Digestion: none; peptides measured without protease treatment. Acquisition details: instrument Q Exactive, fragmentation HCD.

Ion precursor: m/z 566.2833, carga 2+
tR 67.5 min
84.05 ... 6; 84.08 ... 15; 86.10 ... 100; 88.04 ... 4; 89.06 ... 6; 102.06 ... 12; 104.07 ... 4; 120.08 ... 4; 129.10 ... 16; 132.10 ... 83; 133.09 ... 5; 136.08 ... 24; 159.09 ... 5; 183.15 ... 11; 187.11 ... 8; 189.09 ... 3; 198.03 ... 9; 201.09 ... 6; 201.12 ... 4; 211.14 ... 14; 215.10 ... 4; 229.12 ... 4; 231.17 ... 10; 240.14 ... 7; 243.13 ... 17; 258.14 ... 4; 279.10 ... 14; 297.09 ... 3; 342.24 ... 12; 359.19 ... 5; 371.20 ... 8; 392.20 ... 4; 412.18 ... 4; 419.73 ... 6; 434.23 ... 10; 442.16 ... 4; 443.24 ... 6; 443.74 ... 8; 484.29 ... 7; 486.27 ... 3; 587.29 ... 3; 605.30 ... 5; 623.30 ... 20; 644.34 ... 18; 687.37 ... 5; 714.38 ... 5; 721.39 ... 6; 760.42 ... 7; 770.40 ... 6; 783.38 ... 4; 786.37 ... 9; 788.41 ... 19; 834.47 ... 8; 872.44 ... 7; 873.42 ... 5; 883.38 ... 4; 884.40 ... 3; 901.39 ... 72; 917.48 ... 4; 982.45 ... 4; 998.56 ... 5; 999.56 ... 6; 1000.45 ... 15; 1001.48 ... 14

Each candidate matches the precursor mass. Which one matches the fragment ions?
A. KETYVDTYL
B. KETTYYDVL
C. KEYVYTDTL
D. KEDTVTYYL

Choice B (KETTYYDVL).

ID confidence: 0.99
Ion assignments: 84.05 immonium E-H2O, 84.08 immonium K-NH3, 86.10 immonium L/I, 88.04 immonium D, 102.06 immonium E, 132.10 y1, 136.08 immonium Y, 187.11 int DV-CO, 215.10 int DV, 231.17 y2, 240.14 b2-H2O, 258.14 b2, 279.10 int YD, 359.19 b3, 442.16 int YYD, 605.30 b5-H2O, 623.30 b5, 786.37 b6, 883.38 b7-H2O, 901.39 b7, 982.45 b8-H2O, 1000.45 b8